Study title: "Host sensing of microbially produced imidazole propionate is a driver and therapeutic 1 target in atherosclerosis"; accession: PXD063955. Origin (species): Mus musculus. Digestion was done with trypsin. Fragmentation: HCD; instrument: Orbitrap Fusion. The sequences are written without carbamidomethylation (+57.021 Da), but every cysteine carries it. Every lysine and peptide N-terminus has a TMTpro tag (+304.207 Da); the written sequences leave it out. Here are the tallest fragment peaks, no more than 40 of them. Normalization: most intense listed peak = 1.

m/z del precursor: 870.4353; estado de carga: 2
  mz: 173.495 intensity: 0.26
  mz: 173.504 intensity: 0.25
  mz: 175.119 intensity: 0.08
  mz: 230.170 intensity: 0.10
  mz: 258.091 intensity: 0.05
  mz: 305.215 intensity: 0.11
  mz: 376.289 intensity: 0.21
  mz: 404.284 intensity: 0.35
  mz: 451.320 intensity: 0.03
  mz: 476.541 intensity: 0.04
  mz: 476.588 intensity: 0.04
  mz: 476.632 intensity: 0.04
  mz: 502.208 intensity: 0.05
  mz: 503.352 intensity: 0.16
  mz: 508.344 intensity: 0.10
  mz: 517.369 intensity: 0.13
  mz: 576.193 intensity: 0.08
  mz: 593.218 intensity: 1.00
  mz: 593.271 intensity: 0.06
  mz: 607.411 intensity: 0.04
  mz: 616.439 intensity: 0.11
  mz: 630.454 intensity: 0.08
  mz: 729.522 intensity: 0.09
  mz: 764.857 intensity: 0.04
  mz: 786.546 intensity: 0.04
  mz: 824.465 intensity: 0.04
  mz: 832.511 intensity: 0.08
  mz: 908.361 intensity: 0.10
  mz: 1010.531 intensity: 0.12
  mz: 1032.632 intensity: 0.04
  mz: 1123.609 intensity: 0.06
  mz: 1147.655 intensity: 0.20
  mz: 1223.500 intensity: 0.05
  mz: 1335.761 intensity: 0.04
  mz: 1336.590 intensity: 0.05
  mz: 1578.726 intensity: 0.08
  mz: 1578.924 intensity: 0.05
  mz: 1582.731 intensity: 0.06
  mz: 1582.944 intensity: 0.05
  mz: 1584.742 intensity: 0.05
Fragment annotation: no assignments
Sequence: unidentified
Observed mass: 1738.856 Da